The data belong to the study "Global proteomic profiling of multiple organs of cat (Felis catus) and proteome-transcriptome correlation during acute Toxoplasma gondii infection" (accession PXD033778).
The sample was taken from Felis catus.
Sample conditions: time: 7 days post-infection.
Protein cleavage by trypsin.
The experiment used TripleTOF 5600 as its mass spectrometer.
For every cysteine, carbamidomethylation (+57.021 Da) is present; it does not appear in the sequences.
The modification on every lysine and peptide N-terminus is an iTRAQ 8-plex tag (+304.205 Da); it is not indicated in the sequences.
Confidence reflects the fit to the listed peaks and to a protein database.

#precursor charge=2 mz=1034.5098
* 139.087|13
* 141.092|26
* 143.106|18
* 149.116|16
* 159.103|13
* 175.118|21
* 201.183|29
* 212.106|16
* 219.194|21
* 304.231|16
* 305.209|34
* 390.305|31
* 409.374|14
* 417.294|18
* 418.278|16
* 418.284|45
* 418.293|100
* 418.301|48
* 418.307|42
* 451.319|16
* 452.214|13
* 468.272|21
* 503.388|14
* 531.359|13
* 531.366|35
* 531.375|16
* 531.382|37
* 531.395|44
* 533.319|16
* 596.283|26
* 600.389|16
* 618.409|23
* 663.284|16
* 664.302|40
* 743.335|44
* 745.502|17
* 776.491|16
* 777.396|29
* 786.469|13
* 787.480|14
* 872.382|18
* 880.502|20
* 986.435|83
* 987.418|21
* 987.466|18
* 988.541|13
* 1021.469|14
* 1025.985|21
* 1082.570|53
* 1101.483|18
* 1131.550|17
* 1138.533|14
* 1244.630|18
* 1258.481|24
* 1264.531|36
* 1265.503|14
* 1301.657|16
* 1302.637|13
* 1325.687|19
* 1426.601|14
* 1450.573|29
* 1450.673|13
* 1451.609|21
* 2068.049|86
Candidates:
* LISWYDNEFGYSNR [very high]
PTMs: only the fixed ones
Molecular formula: C88[13C]7H134N23[15N]O28
Calculated mass: 2067.0005 Da
Mass error: +2.2 ppm
Share of listed intensity explained: 38%
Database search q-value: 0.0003
Protein's organism: Felis catus
Neutral mass: 2067.005 Da
Peak assignments:
175.12	y1
596.28	y5
743.34	y6
872.38	y7
986.44	y8
1264.53	y10
1450.57	y11
418.29	b1
531.38	b2
618.41	b3
1082.57	b6
1325.69	b8
600.39	b3-H2O
786.47	b4-H2O
390.31	a1
503.39	a2
1025.99	p-NH3²⁺
305.21	intact tag